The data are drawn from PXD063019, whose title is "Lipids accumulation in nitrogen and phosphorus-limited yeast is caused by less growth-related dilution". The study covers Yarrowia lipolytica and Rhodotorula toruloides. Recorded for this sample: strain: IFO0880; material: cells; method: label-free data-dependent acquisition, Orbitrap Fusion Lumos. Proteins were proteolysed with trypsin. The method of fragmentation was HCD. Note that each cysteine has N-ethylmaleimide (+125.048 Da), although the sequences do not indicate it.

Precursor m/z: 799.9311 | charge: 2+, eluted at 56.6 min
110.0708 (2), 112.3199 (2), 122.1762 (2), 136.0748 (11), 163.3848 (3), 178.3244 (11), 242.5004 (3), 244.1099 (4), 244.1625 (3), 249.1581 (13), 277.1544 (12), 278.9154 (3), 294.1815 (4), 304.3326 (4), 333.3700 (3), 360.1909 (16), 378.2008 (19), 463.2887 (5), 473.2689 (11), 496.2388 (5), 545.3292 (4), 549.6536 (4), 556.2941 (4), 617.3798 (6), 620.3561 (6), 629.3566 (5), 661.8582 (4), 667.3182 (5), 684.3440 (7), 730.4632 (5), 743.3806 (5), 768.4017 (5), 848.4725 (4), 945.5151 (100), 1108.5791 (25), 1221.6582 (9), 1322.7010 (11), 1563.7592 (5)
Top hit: LYTLYPVEGYRPK
P(correct): 0.99
Alternative assignments: none in contention
PTMs: none; Elemental formula: C77H115N17O20; Calculated monoisotopic mass: 1597.8504 Da; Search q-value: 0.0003
Peaks accounted for: 945.52 y_8, 1108.58 y_9, 378.20 b_3, 360.19 b_3-H2O, 249.16 a_2, 277.15 b_2, 473.27 y_8²⁺, 136.07 immonium Y, 1322.70 y_11, 1221.66 y_10, 620.36 y_5, 743.38 y_12²⁺, 848.47 y_7, 661.86 y_11²⁺, 244.16 y_2